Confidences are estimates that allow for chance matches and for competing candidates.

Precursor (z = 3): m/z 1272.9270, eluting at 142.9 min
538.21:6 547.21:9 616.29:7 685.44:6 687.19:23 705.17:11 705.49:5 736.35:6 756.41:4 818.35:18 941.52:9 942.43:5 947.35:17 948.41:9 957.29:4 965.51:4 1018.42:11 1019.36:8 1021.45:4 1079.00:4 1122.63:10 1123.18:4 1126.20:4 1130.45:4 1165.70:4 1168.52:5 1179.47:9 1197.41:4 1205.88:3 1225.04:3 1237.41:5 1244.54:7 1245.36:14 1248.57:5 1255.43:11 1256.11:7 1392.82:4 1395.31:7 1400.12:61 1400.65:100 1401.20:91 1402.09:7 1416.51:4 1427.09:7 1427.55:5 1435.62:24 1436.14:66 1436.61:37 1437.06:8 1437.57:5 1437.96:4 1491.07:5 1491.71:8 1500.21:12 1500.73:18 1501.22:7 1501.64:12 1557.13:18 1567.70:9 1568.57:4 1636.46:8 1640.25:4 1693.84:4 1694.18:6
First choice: (ac)-M(ox)ELDSALEAPSQEDSNLSEELSHSAFGQAFSK(tmtpro)
Posterior probability: 0.90
Alternatives: none
Theoretical neutral mass: 3815.7644 Da
Precursor error: -1.4 ppm
Share of listed intensity explained: 45%
Source protein: TELO2-interacting protein 2 (TTI2, Q6NXR4)
Species: Homo sapiens
Neutral mass: 3815.759 Da
Residues whose order the peaks leave open: M1-D4, S5-A6, P10-E13, D14-N16, L17-F26, G27-Q28, S31-K32
Interpreted peaks:
- 1400.65: y23²⁺
- 1436.14: y24²⁺
- 687.19: b6-H2O
- 818.35: b7
- 1557.13: y26²⁺
- 947.35: b8
- 1500.21: y25²⁺
- 705.17: b6
- 1018.42: b9
- 941.52: y6
- 547.21: b4
- 1179.47: y19²⁺
- 948.41: b8 iso1
- 1019.36: b9 iso1
- 1491.71: y25-NH3²⁺ or y25-H2O²⁺
- 616.29: b5-H2O
- 538.21: y2
- 685.44: y3
- 942.43: y6 iso1
- 756.41: y4
- 1640.25: b30²⁺
- 1021.45: y16²⁺

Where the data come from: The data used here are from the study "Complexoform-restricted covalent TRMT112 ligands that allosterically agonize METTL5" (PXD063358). Organism: Homo sapiens. Sample details: strain: Ramos; material: cells; extract: streptavidin enrichment of probe-labelled proteins (protein-directed ABPP); method: TMT multiplex, MS3, Orbitrap; multiplexed conditions: DMSO or competitors FWG-1A, FWG-1B, FWG-2A, FWG-2B (50 µM, 3 h) followed by alkyne probes FWG-3A, FWG-3B, FWG-4A, FWG-4B (10 µM, 1 h); fraction: 05. The digest was prepared with trypsin. The data were collected using CID fragmentation. Fragment tolerance: 0.5 m/z.